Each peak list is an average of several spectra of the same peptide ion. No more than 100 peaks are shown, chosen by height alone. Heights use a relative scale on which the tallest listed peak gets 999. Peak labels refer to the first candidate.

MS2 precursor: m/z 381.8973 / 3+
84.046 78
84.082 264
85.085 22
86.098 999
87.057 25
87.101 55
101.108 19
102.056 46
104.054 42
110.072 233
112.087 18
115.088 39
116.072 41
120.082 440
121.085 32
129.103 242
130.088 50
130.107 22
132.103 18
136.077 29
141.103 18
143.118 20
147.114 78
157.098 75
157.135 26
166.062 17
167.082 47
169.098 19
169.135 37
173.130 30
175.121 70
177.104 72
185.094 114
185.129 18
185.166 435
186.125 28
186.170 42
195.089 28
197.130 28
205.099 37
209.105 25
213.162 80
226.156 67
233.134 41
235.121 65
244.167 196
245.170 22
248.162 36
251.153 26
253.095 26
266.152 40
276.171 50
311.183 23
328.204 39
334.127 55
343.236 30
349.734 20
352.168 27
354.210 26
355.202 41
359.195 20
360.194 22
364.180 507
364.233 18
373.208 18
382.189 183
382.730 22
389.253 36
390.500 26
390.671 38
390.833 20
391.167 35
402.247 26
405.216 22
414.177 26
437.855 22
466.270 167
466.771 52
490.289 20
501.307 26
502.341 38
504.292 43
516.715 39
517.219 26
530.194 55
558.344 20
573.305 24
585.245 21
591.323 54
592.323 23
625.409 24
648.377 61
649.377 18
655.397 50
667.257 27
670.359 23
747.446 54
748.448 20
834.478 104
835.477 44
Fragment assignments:
y1 +K	147.114
y2 +P	244.167
y3 +E	373.208
y4 +K	501.307
y5 +F	648.377
y6 +V	747.446
y7 +S	834.478
y8++ +P	466.270
y8+++	311.183
b2 +LV	213.162
y1-H2O	129.103
y1-NH3	130.088
y2-H2O	226.156
y3-H2O	355.202
b9-H2O++	490.289
a2	185.166
internal-PS-CO	157.098
internal-PS-H2O	167.082
internal-VP-CO	169.135
internal-PS	185.094
internal-VP	197.130
internal-FK	276.171
internal-FKE	405.216
internal-VFKE	504.292
imm. E-H2O	84.046
imm. K-NH3	84.082
imm. L/I	86.098
imm. K	101.108
imm. E	102.056
imm. F	120.082
imm. K-NH3 M+1	85.085
imm. L/I M+1	87.101
imm. F M+1	121.085
y1-H2O M+1	130.107
a2 M+1	186.170
y2 M+1	245.170
y8++ M+1	466.771
y5 M+1	649.377
y6 M+1	748.448
y7 M+1	835.477
Putative peptide: LVPSVFKEPK
Estimated confidence: high, 99%
Next best: none in contention
PTMs: none
Elemental formula: C55H90N12O14
Calculated mass: 1142.6699 Da
Bond coverage: 8 of 9

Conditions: The sample material stems from Escherichia coli. The fragmentation method was HCD.